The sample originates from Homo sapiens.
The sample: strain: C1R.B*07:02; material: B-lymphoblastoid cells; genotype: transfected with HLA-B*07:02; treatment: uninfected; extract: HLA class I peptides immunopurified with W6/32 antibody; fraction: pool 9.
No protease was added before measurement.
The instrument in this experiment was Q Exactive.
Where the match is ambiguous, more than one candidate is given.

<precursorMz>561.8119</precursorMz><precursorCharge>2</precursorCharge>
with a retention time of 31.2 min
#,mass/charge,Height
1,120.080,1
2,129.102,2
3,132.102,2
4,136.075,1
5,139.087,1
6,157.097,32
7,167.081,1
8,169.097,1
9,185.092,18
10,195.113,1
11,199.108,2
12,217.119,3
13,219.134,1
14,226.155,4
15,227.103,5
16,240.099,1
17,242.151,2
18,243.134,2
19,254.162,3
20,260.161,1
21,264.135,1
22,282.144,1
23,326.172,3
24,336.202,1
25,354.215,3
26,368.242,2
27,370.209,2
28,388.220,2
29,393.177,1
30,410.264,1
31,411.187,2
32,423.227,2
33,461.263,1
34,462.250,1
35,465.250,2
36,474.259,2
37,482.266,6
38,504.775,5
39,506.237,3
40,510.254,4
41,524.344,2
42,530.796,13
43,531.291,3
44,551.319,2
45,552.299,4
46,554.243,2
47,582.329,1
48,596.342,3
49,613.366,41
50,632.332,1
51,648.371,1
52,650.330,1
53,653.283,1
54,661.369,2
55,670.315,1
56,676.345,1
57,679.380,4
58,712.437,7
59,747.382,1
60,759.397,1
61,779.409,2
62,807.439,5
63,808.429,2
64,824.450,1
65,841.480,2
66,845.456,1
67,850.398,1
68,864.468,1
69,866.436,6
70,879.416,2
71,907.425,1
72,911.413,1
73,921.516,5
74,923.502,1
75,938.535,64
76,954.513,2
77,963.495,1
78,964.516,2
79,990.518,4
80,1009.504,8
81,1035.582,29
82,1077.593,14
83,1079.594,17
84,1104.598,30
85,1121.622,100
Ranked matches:
1. SPPEVPKQQL (99%)
Modified residues: none | Elemental formula: C50H83N13O16 | Calculated mass: 1121.6081 Da | Error: +1.0 ppm | Share of listed intensity explained: 47% | Cleavages seen: 8 of 9 | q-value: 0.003 | Measured neutral mass: 1121.609 Da
Marked peaks: 132.10 -> y1+, 157.10 -> a2+, 167.08 -> b2-H2O+, 185.09 -> b2+, 195.11 -> internal PP, 199.11 -> internal PE-CO, 226.16 -> internal PK, 227.10 -> internal PE, 242.15 -> y2-H2O+, 243.13 -> y2-NH3+, 260.16 -> y2+, 264.14 -> b3-H2O+, 282.14 -> b3+, 326.17 -> internal PEV, 354.22 -> internal PKQ, 370.21 -> y3-H2O+, 388.22 -> y3+, 393.18 -> b4-H2O+, 411.19 -> b4+, 423.23 -> b8-H2O++, 510.25 -> b5+, 551.32 -> internal PEVPK, 596.34 -> y5-NH3+, 613.37 -> y5+, 648.37 -> internal PPEVPK, 679.38 -> internal PEVPKQ, 712.44 -> y6+, 824.45 -> y7-NH3+, 841.48 -> y7+, 845.46 -> b8-H2O+, 938.54 -> y8+, 1035.58 -> y9+